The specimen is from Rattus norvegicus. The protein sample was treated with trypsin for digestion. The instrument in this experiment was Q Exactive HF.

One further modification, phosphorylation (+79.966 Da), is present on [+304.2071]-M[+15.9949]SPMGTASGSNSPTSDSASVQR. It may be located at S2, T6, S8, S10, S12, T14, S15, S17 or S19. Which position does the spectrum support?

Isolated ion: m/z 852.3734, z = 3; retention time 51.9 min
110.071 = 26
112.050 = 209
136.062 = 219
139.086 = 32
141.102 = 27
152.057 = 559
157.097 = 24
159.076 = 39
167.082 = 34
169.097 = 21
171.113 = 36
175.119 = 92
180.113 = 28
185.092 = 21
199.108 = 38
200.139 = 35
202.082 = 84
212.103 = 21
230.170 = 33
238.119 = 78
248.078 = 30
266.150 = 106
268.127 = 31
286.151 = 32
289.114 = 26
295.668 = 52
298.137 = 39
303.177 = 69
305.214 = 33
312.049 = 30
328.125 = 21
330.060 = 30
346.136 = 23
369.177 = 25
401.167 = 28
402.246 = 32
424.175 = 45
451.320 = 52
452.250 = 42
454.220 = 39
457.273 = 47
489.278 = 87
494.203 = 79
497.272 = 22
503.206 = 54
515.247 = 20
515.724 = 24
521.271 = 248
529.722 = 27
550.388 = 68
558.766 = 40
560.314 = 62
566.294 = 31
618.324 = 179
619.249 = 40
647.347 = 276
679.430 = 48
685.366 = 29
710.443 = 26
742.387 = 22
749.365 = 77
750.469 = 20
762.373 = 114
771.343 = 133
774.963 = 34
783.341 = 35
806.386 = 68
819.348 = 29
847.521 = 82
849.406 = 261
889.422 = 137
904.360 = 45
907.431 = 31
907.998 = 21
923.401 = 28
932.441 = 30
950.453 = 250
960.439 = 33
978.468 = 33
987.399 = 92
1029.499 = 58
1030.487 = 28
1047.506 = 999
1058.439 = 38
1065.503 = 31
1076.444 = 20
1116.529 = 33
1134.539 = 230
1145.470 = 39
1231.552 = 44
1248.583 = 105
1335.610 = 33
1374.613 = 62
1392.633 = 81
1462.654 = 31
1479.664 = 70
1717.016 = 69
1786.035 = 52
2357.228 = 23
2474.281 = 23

A modification at S2 accounts for b2 at 619.249 and b5 at 904.360, whereas one at T6 does not. Ion evidence (b2 at 619.249, b5 at 904.360 and y15 at 1479.664) fits S2, not S8. Placement on S2 fits b5 at 904.360, y14 at 1392.633 and y15 at 1479.664; placement on S10 does not. Position of the modification: S2. Written out: [+304.2071]-M[+15.9949]S[+79.9663]PMGTASGSNSPTSDSASVQR.

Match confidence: very high
Peaks accounted for: 157.097 = SP-CO internal, 159.076 = GT internal, 167.082 = SP-H2O internal, 171.113 = PT-CO internal, 175.119 = y1, 185.092 = SP internal, 199.108 = PT internal, 202.082 = SN internal, 286.151 = y2-NH3, 289.114 = SNS internal, 303.177 = y2, 305.214 = whole tag, 346.136 = SGSN internal, 401.167 = PTSD internal, 402.246 = y3, 452.250 = b1, 489.278 = y4, 515.247 = y10-H2O^2+, 521.271 = b2-H3PO4, 558.766 = y11-H2O^2+, 560.314 = y5, 618.324 = b3-H3PO4, 619.249 = b2, 647.347 = y6, 749.365 = b4-H3PO4, 762.373 = y7, 783.341 = b4-CH4SO, 806.386 = b5-H3PO4, 849.406 = y8, 904.360 = b5, 907.431 = b6-H3PO4, 932.441 = y9-H2O, 950.453 = y9, 978.468 = b7-H3PO4, 987.399 = b6-H2O, 1029.499 = y10-H2O, 1030.487 = y10-NH3, 1047.506 = y10, 1058.439 = b7-H2O, 1065.503 = b8-H3PO4, 1076.444 = b7, 1116.529 = y11-H2O, 1134.539 = y11, 1145.470 = b8-H2O, 1231.552 = y12-NH3, 1248.583 = y12, 1335.610 = y13, 1374.613 = y14-H2O, 1392.633 = y14, 1479.664 = y15